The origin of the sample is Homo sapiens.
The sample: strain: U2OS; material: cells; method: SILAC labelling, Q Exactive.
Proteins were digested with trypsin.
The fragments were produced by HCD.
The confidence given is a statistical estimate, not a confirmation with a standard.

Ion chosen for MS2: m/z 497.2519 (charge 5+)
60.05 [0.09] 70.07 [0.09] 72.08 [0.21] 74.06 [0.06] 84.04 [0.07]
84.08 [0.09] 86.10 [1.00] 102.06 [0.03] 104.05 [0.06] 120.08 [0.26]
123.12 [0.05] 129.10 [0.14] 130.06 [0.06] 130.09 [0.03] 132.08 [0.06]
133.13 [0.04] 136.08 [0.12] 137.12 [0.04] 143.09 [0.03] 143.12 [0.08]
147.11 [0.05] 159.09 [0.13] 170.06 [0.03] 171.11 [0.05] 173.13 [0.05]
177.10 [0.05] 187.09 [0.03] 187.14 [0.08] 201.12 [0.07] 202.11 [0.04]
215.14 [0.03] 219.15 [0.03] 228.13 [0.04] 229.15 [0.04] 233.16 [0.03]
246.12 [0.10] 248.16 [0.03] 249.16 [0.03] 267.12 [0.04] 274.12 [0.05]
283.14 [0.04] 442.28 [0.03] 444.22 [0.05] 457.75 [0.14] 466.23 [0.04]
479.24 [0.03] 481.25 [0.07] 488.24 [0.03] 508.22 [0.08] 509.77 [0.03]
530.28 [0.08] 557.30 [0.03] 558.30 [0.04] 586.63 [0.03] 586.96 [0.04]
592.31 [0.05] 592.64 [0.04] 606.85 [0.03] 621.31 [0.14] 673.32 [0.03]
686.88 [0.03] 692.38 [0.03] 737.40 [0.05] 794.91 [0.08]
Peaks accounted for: {"147.11": "y1 +K", "74.06": "y1(2+)", "248.16": "y2 +T", "558.30": "y4 +YF", "673.32": "y5 +D", "457.75": "y7(2+) +LK", "686.88": "y11(2+)", "737.40": "y12(2+) +T", "794.91": "y13(2+) +D", "530.28": "y13(3+)", "592.31": "y14(3+) +W", "508.22": "b5", "621.31": "b6 +L", "129.10": "y1-H2O", "130.09": "y1-NH3", "267.12": "a2", "143.12": "int. GL-CO", "171.11": "int. GL", "173.13": "int. LS-CO", "201.12": "int. LS", "228.13": "int. GGL", "246.12": "int. SW-CO", "274.12": "int. SW", "60.05": "imm. S", "72.08": "imm. V", "84.08": "imm. K-NH3", "86.10": "imm. L/I", "104.05": "imm. M", "120.08": "imm. F", "136.08": "imm. Y", "159.09": "imm. W"}
Peptide: M[Oxidation]FVGGLSWDTSKKDLKDYFTK
Confidence: almost certain
Mods: oxidation on M1
Formula: C114H172N26O34S
Calculated monoisotopic mass: 2481.2250 Da
Precursor mass error: -0.8 ppm
Matched intensity: 72%
From protein: Heterogeneous nuclear ribonucleoprotein A/B (HNRNPAB, Q99729)
Residues: 71-91